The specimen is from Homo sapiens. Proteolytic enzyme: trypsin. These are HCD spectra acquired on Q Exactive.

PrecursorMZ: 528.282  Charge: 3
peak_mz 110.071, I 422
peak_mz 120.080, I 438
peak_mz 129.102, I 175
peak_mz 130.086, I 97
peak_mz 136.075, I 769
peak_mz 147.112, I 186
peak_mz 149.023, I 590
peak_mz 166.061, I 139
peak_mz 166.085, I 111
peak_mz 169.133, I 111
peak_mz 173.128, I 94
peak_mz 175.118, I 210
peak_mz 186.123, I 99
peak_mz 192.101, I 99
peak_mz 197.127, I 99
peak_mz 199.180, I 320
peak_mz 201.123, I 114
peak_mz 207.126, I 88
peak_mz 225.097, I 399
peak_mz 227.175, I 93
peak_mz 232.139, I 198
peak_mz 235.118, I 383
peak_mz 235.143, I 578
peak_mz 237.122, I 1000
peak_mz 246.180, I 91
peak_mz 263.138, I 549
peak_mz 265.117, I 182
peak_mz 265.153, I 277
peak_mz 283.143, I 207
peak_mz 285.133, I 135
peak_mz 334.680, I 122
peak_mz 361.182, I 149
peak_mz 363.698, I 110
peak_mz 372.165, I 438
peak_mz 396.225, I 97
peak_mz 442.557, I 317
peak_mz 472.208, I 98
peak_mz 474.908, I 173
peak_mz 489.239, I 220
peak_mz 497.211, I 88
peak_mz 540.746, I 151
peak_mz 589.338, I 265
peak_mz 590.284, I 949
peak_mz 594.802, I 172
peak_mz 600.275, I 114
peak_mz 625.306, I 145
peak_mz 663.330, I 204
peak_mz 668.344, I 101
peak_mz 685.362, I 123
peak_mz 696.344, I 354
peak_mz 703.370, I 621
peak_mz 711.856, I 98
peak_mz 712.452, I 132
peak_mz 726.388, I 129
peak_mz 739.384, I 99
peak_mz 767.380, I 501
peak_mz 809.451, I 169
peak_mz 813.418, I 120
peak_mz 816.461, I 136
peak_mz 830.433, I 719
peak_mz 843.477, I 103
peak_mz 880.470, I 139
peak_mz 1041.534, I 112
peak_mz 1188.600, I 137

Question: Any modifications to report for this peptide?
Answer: None to report.

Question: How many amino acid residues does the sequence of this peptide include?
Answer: A total of 15 residues.

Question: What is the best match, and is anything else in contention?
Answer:
#1 SHFPVGAALLTQEGR: near certain

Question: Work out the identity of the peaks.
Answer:
110.071 → imm(H)
120.080 → imm(F)
175.118 → y1
225.097 → b2
232.139 → y2
361.182 → y3
372.165 → b3
396.225 → internal PVGAA
489.239 → y4
590.284 → y5
625.306 → b6
685.362 → y6-H2O
696.344 → b7
703.370 → y6
739.384 → a8
767.380 → b8
816.461 → y7
880.470 → b9

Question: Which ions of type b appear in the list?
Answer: b2, b3, b6, b7, b8 and b9.

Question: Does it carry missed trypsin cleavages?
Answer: None present.

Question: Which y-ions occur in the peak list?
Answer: y1, y2, y3, y4, y5, y6 and y7.

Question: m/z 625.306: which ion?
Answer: Ion: b6. m/z: 625.306. Corresponds to the first 6 residues (SHFPVG), charge 1+.